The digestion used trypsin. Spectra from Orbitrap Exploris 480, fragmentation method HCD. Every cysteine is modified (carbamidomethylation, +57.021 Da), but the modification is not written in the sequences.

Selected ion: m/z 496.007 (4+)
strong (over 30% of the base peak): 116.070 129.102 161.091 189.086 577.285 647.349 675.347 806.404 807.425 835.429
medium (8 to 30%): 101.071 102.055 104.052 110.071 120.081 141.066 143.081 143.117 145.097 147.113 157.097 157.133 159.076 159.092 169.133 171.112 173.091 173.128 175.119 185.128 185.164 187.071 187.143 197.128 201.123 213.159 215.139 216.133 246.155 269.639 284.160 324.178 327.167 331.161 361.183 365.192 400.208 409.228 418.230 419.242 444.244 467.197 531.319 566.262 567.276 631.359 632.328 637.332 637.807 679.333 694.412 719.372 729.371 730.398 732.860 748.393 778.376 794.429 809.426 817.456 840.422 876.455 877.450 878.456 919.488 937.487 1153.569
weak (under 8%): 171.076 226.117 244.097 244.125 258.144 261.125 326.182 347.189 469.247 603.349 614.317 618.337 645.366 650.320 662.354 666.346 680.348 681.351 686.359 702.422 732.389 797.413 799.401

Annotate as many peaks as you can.
175.119 → y1+ +R
419.242 → y3+ +ML
694.412 → y5+ +KF
809.426 → y6+ +D
937.487 → y7+ +Q
469.247 → y7++
1153.569 → y9+ +SE
577.285 → y9++
675.347 → y11++ +PV
732.860 → y12++ +D
840.422 → y14++ +SK
189.086 → b2+ +ST
632.328 → b6+
729.371 → b7+ +P
365.192 → b7++
919.488 → y7-H2O+
666.346 → y11-H2O++
171.076 → b2-H2O+
284.160 → b3-H2O+
614.317 → b6-H2O+
161.091 → a2+
331.161 → SKD internal
444.244 → ISKD internal
101.071 → immonium Q
102.055 → immonium E
104.052 → immonium M
120.081 → immonium F

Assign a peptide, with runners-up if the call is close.
STISKDPVSEQDKFMLR
Estimated probability: 0.99
Apparently also in the isolation window: GSHNAVLSGMLAAEK [z=3] - y1+ 147.113, y3+ 347.189, y4+ 418.230, b5+ 467.197, y6+ 662.354, y7+ 719.372, y8+ 806.404